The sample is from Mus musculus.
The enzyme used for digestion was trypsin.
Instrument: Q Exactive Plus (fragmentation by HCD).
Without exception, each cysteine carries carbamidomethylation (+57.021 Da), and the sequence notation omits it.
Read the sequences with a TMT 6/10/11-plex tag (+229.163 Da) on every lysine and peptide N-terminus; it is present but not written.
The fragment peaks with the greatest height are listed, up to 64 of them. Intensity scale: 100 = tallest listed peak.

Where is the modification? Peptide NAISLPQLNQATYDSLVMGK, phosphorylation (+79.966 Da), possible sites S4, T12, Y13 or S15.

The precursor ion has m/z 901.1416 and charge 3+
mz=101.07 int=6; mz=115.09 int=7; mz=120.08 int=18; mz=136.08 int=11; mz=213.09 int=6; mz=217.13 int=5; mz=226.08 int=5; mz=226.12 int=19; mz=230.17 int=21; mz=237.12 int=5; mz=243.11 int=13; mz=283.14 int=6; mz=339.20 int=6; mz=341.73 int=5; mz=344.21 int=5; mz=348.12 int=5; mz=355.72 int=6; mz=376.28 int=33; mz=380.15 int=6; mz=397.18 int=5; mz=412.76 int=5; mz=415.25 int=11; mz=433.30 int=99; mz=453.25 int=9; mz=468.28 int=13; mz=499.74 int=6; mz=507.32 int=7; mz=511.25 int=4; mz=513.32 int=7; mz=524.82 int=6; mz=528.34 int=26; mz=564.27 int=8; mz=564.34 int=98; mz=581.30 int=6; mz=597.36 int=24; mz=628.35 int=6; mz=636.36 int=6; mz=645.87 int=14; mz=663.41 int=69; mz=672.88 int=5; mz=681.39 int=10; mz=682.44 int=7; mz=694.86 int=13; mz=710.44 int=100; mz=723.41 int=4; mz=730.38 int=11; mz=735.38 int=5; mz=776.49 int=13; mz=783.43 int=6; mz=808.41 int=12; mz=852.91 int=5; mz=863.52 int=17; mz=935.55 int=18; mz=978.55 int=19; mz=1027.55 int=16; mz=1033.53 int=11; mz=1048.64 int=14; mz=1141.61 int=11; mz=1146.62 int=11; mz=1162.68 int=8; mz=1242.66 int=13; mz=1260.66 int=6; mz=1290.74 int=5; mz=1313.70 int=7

Modification site S4, peptide NAIS(ph)LPQLNQATYDSLVMGK. Supporting ion data: b5 at 808.41, b7 at 1033.53 and y9 at 1242.66. Fit: S4, not T12. The signal assigned to b5 at 808.41, b7 at 1033.53 and y9 at 1242.66 is compatible with S4 and not with Y13. With the modification on S4 there is a fit to y6 at 863.52, y7 at 978.55 and y9 at 1242.66; with it on S15 there is not.

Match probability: 0.99
Peak assignments: 376.28: y1 +K, 433.30: y2 +G, 564.34: y3 +M, 663.41: y4 +V, 776.49: y5 +L, 863.52: y6 +S, 978.55: y7 +D, 1141.61: y8 +Y, 1242.66: y9 +T, 1313.70: y10 +A, 344.21: b1 +N, 415.25: b2 +A, 528.34: b3 +I, 808.41: b5 +S(ph)L, 1033.53: b7 +PQ, 1146.62: b8 +L, 1260.66: b9 +N, 597.36: b4-98, 710.44: b5-98, 935.55: b7-98, 1048.64: b8-98, 1162.68: b9-98, 1290.74: b10-98, 226.12: internal PQ, 243.11: internal NQ, 339.20: internal LPQ, 453.25: internal PQLN, 581.30: internal PQLNQ, 101.07: imm Q, 136.08: imm Y, 230.17: cleaved tag